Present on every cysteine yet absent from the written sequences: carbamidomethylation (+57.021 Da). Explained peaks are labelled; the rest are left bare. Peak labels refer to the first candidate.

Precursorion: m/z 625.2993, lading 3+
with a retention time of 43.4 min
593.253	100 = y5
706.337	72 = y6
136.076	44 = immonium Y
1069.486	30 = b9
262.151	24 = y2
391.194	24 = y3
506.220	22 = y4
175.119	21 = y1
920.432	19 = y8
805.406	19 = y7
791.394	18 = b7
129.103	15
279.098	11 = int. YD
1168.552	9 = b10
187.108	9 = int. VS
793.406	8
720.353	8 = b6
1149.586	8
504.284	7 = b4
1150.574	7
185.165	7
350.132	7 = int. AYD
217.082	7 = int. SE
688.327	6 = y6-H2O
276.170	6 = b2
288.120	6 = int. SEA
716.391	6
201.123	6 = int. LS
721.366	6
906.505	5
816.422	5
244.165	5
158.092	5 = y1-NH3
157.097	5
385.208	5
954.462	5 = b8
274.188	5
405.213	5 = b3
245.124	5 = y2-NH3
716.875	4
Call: FKEVSEAYDVLSDESR
Chance of being right: 0.98
Other candidates: n/a
Modified residues: none; Chemical formula: C81H124N20O31; Calculated monoisotopic mass: 1872.8741 Da; Explained intensity: 84%; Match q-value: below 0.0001; From protein: Chaperone protein DnaJ (dnaJ, Q0RBC2); Position in protein: 52-67; Organism: Frankia alni; Precursor neutral mass: 1872.876 Da

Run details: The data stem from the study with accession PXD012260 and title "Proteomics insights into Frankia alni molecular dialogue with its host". Organism(s): Frankia alni ACN14a. Recorded for this sample: strain: ACN14a. Digest: trypsin. Run on Q Exactive.